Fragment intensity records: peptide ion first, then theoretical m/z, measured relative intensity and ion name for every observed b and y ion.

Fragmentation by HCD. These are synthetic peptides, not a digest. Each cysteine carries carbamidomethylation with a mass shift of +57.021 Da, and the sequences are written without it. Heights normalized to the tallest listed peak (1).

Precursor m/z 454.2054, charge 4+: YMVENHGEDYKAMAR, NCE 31
175.12[0.14][y1] 246.16[0.08][y2] 288.67[0.12][y5 2+]
295.11[0.08][b2] 370.20[0.48][y6 2+] 377.20[0.22][y3]
393.19[0.05][y10 3+] 427.71[0.03][y7 2+] 431.20[0.06][y11 3+]
448.23[1.00][y4] 474.21[0.05][y12 3+] 507.24[0.18][y13 3+]
520.75[0.16][y9 2+] 550.92[0.04][y14 3+] 576.33[0.16][y5]
589.27[0.19][y10 2+] 646.30[0.16][y11 2+] 710.82[0.14][y12 2+]
739.39[0.05][y6] 760.35[0.12][y13 2+] 854.42[0.04][y7]
983.46[0.01][y8] 1040.48[0.13][y9]

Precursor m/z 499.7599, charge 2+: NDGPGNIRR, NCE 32
175.12[0.07][y1] 230.08[0.04][b2] 356.71[0.03][y6 2+]
385.23[1.00][y7 2+] 442.74[0.02][y8 2+] 824.40[0.02][b8]

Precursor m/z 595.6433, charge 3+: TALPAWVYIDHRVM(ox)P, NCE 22
173.09[0.29][b2] 286.18[0.16][b3] 655.33[0.01][y5]
666.33[0.03][y10 2+] 701.85[0.04][y11 2+] 750.38[1.00][y12 2+]
806.92[0.24][y13 2+] 842.44[0.02][y14 2+]

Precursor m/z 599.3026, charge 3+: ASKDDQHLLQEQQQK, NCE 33
147.11[0.24][y1] 159.08[0.21][b2] 259.12[0.01][b5 2+]
275.17[0.16][y2] 287.17[0.03][b3] 391.68[0.92][b7 2+]
394.70[0.02][y6 2+] 402.20[0.08][b4] 403.23[0.13][y3]
448.22[0.45][b8 2+] 451.24[0.05][y7 2+] 504.76[0.13][b9 2+]
507.78[0.02][y8 2+] 517.23[0.27][b5] 531.29[0.18][y4]
568.79[0.15][b10 2+] 576.31[0.24][y9 2+] 633.31[0.16][b11 2+]
640.34[0.11][y10 2+] 645.28[0.26][b6] 660.33[0.47][y5]
697.34[0.15][b12 2+] 697.85[0.19][y11 2+] 755.37[0.71][y12 2+]
761.37[0.07][b13 2+] 782.34[0.49][b7] 788.39[0.65][y6]
819.42[0.35][y13 2+] 825.40[0.04][b14 2+] 862.93[0.13][y14 2+]
895.43[0.12][b8] 901.47[1.00][y7] 1008.51[0.09][b9]
1014.56[0.33][y8] 1136.57[0.03][b10] 1151.62[0.05][y9]
1265.61[0.03][b11] 1393.67[0.02][b12] 1394.70[0.01][y11]

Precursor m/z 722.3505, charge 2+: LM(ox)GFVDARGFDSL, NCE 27
132.10[0.03][y1] 219.13[0.10][y2] 261.13[0.48][b2]
318.15[0.18][b3] 334.16[0.03][y3] 465.22[0.14][b4]
490.25[0.01][y9 2+] 538.25[0.01][y5] 555.77[0.02][b10 2+]
564.29[0.06][b5] 613.29[0.11][b11 2+] 656.80[0.09][b12 2+]
665.81[0.16][y12 2+] 679.31[0.04][b6] 694.35[0.06][y6]
765.39[0.23][y7] 880.42[0.36][y8] 906.45[0.03][b8]
979.48[0.38][y9] 1110.54[0.03][b10] 1126.55[0.12][y10]
1183.57[1.00][y11] 1225.57[0.04][b11] 1312.60[0.01][b12]
1330.61[0.04][y12]

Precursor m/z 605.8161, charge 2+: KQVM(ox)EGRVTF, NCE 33
166.09[0.16][y1] 257.16[0.21][b2] 267.13[0.18][y2]
356.23[0.21][b3] 423.22[0.13][b7 2+] 428.21[0.07][y7 2+]
472.75[0.07][b8 2+] 477.74[0.03][y8 2+] 523.28[0.26][b9 2+]
541.77[0.05][y9 2+] 579.32[0.48][y5] 708.37[0.41][y6]
855.40[0.59][y7] 954.47[1.00][y8] 1082.53[0.49][y9]